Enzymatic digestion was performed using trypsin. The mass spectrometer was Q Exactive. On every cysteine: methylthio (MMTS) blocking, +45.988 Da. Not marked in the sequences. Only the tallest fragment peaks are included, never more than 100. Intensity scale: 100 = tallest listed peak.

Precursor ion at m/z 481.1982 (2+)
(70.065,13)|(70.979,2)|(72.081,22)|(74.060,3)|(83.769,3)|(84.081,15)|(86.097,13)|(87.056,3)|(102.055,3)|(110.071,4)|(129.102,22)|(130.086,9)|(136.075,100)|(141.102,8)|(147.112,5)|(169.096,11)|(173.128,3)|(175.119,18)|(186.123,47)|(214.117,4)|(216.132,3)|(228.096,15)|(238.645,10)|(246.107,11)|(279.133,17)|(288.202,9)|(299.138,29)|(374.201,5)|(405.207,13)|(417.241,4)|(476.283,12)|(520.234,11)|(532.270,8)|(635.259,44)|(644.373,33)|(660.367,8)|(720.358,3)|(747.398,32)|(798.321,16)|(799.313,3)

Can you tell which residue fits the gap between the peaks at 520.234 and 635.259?
The spacing of 115.025 matches aspartate (D), whose residue mass is 115.027.

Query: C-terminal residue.
It is arginine (R).

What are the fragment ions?
y1 = 175.119, y3 = 405.207, y4 = 520.234, y5 = 635.259, y6 = 798.321, a2 = 299.138, immonium T = 74.060, immonium E = 102.055, immonium Y = 136.075

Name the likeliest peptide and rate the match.
YYDDTER (firm, 99%)

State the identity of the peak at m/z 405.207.
The peak at m/z 405.207 belongs to y3, i.e. the last 3 residues (TER), charge 1+.